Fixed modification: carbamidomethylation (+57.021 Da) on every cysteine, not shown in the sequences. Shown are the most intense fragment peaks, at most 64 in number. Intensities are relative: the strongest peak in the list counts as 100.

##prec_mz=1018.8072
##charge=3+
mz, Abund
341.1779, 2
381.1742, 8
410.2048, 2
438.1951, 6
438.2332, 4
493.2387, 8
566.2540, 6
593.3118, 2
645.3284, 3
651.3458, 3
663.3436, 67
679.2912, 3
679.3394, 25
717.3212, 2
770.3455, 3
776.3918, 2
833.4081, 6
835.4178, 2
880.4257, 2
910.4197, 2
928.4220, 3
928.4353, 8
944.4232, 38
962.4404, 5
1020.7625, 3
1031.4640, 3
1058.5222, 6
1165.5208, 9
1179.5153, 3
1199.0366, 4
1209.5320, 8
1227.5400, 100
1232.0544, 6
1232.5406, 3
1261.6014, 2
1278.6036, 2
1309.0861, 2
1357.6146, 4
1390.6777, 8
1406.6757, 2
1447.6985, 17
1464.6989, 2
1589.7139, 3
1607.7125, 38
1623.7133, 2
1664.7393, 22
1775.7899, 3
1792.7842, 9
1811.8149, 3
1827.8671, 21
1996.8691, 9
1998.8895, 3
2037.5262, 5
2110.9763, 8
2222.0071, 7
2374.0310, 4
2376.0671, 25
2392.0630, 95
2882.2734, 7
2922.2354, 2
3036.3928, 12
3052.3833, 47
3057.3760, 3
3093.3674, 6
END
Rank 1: GLP[Oxidation]GPPGAP[Oxidation]GPQGFQGPPGEPGEP[Oxidation]GGSGPM[Oxidation]GPR (prob. 20%); or GLP[Oxidation]GPPGAP[Oxidation]GPQGFQGPPGEPGEP[Oxidation]GGSGP[Oxidation]MGPR (prob. 10%); or GLP[Oxidation]GPPGAP[Oxidation]GPQGFQGPPGEPGEP[Oxidation]GGSGPMGP[Oxidation]R (prob. 5%); or something unlisted (prob. 65%)
Too few site-determining ions to place the modification firmly.
Assigned peaks, taking the likeliest candidate: 717.3212 [y(7)], 944.4232 [y(10) +P[Oxidation]GG], 1227.5400 [y(13) +PGE], 1607.7125 [y(17)], 1664.7393 [y(18) +G], 1792.7842 [y(19) +Q], 1996.8691 [y(21) +GF], 2222.0071 [y(23) +PQ], 2392.0630 [y(25) +P[Oxidation]G], 1232.0544 [y(26)^2 +A], 1309.0861 [y(28)^2 +PG], 1357.6146 [y(29)^2 +P], 341.1779 [b(4)], 438.2332 [b(5) +P], 663.3436 [b(8) +PGA], 776.3918 [b(9) +P[Oxidation]], 833.4081 [b(10) +G], 1058.5222 [b(12) +PQ], 1390.6777 [b(15) +GFQ], 1447.6985 [b(16) +G], 1827.8671 [b(20)], 2110.9763 [b(23) +PGE], 880.4257 [y(10)-CH4SO], 1209.5320 [y(13)-H2O], 1589.7139 [y(17)-H2O], 1775.7899 [y(19)-NH3], 2374.0310 [y(25)-H2O], 645.3284 [b(8)-H2O], 381.1742 [PPGE internal], 438.1951 [PGEPG internal], 493.2387 [P[Oxidation]GPPGA internal]

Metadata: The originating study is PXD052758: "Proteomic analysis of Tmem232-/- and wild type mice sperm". The sample analysed here came from Mus musculus. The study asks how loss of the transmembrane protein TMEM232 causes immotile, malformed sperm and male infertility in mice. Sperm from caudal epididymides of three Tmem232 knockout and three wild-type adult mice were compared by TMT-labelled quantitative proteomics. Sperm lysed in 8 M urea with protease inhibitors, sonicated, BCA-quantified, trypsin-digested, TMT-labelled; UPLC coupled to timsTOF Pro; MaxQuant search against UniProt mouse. Experimental condition: material: sperm from caudal epididymis; time: 8 weeks old; multiplexed genotypes: Tmem232 knockout and wild type. The protease here was trypsin. The measurements were made on timsTOF Pro. Multiply charged fragments may be listed at their singly charged m/z, since the data were charge-deconvoluted.